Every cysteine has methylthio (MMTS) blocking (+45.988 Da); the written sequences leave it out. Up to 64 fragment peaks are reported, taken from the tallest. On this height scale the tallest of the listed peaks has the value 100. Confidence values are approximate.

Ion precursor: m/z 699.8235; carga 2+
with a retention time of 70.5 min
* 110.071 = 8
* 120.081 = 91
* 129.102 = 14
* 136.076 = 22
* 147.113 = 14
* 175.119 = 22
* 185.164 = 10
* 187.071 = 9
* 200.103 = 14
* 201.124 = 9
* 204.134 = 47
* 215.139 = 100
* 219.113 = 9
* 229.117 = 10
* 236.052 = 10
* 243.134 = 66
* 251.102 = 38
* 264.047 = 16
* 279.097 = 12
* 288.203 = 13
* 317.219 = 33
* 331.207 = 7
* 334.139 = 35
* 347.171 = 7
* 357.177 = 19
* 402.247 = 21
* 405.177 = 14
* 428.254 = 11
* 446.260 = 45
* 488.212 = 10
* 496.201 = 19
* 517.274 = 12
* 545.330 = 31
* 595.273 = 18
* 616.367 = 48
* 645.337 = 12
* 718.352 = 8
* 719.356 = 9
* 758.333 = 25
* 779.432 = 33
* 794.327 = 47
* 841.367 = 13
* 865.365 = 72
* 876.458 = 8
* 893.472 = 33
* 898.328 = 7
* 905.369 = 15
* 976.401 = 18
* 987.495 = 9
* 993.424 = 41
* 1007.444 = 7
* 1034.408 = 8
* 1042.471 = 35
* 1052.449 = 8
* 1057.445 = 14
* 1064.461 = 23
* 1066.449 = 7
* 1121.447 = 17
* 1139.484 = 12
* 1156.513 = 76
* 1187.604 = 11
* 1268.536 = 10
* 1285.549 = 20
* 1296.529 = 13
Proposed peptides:
1. LENCNYAVELGK | 50%
2. IENCNYAVELGK | 50%
Annotation (top candidate): y1 = 147.11; y2 = 204.13; y3 = 317.22; y4 = 446.26; y5 = 545.33; y6 = 616.37; y7 = 779.43; y8 = 893.47; y9 = 1042.47; y10 = 1156.51; y11 = 1285.55; b2 = 243.13; b3 = 357.18; y1-H2O = 129.10; y4-H2O = 428.25; y10-NH3 = 1139.48; y11-NH3 = 1268.54; a2 = 215.14; internal VE-CO = 201.12; internal VE = 229.12; internal NC-CO = 236.05; internal NC = 264.05; imm(Y) = 136.08

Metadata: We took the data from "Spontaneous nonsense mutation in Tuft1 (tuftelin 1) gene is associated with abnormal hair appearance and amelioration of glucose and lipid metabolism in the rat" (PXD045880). The sample was taken from Rattus norvegicus. Digestion was done with trypsin. Mass spectrometer Orbitrap Exploris 480, fragmentation HCD.